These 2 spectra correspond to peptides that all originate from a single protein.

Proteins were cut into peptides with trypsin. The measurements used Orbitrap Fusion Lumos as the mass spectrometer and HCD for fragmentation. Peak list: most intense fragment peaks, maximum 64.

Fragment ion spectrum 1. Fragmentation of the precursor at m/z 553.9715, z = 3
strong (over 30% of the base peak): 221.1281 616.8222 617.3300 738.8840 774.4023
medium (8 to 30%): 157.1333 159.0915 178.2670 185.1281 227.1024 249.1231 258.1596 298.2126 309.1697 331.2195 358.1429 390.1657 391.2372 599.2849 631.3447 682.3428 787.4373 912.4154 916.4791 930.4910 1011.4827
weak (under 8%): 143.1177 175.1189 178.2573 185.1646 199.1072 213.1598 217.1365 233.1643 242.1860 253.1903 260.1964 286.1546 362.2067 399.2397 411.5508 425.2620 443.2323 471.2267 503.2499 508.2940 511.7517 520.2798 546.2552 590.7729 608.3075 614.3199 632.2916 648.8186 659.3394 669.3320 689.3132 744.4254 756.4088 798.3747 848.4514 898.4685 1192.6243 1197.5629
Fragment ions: 242.1860 (b2+), 260.1964 (y2+), 309.1697 (y5++), 358.1429 (int. PEM), 390.1657 (int. PEY), 391.2372 (y3+), 471.2267 (int. LPEM), 503.2499 (y4-NH3+), 520.2798 (y4+), 614.3199 (b5-NH3+), 617.3300 (y5+), 631.3447 (b5+), 632.2916 (int. PEYLE), 689.3132 (int. PEYLEG), 744.4254 (b6+), 787.4373 (y7+), 898.4685 (y8-H2O+), 916.4791 (y8+), 930.4910 (b8+), 1192.6243 (y10+)
Peptide call: LKPEYLEGLPEMLK, 99%
Apparently also in the isolation window: TFLVWVNEEDHLR, charge 3, m/z 553.28; its peaks: 175.1189 (y1+), 249.1231 (b2+), 362.2067 (b3+), 425.2620 (y3+), 669.3320 (y5+), 798.3747 (y6+), 912.4154 (y7+), 1011.4827 (y8+), 1197.5629 (y9+)

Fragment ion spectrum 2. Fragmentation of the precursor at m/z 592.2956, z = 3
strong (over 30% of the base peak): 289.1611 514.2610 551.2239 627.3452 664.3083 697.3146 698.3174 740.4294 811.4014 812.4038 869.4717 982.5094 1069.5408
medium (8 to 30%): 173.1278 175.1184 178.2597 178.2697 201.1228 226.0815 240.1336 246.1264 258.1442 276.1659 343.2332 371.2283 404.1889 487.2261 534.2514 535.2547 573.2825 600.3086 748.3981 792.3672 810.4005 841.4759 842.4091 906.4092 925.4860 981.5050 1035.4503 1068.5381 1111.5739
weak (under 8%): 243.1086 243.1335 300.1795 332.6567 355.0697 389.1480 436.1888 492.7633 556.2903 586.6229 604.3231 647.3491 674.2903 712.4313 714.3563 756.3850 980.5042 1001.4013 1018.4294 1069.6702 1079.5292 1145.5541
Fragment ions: 175.1184 (y1+), 289.1611 (y2+), 332.6567 (y5++), 404.1889 (y3+), 487.2261 (y4-CH4SO+), 514.2610 (b4+), 551.2239 (y4+), 556.2903 (b9++), 586.6229 (prec-NH3+++), 600.3086 (y5-CH4SO+), 604.3231 (b10-NH3++), 627.3452 (b5+), 664.3083 (y5+), 712.4313 (a6+), 740.4294 (b6+), 792.3672 (y6+), 841.4759 (a7+), 842.4091 (y7-CH4SO+), 869.4717 (b7+), 906.4092 (y7+), 1018.4294 (y8-NH3+), 1035.4503 (y8+), 1111.5739 (b9+)
Peptide call: IREDILENQLM(ox)DNR, 99%
Apparently also in the isolation window: ISGLIYEETR, charge 2, m/z 590.81; its peaks: 201.1228 (b2+), 258.1442 (b3+), 276.1659 (y2+), 371.2283 (b4+), 534.2514 (y4+), 697.3146 (y5+), 810.4005 (y6+), 980.5042 (y8+)

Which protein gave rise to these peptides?
Glutathione S-transferase (GSTM2, A0A096NEX4, Papio anubis).

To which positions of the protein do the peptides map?
IREDILENQLMDNR (95-108), LKPEYLEGLPEMLK (123-136).

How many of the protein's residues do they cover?
Covered: 28 of 248 residues = 11%.